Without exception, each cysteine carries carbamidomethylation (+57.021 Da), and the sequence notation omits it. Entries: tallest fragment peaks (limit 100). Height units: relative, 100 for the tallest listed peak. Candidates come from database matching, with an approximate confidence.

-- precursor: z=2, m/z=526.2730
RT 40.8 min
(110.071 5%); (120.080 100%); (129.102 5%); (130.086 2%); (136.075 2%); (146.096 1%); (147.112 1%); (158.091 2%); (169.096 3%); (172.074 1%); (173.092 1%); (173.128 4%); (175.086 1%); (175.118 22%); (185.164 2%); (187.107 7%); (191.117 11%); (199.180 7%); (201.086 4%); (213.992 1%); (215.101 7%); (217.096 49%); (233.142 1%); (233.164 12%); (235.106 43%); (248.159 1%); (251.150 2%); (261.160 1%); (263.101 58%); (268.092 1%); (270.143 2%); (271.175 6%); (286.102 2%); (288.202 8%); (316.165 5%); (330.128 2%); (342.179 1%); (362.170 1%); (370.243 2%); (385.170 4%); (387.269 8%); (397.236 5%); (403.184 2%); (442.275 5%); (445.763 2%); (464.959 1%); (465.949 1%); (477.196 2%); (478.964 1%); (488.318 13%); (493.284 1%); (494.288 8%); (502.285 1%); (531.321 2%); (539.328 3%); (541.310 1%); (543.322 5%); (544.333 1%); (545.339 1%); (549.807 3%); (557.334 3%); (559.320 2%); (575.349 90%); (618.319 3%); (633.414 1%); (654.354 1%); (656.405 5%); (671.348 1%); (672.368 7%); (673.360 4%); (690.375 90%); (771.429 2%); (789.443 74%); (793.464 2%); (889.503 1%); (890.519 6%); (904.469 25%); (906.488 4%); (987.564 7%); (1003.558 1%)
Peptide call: FDVDSTVIR
Conf.: 99%
Monoisotopic mass: 1050.5346 Da; Bond coverage: 8 of 8; Protein: Phosphoserine phosphatase (PSPH, P78330); Organism: Homo sapiens; Observed mass: 1050.531 Da; Residues the ladder does not order: none
Fragment matches:
120.080	imm F
158.091	y1-17
175.118	y1
187.107	internal DV-28
215.101	internal DV
235.106	a2
263.101	b2
271.175	y2-17
288.202	y2
330.128	internal DVD
362.170	b3
370.243	y3-17
387.269	y3
403.184	internal VDST
477.196	b4
488.318	y4
557.334	y5-18
575.349	y5
672.368	y6-18
690.375	y6
771.429	y7-18
789.443	y7
904.469	y8

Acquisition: The sample material stems from Homo sapiens. MS/MS fragmentation: HCD.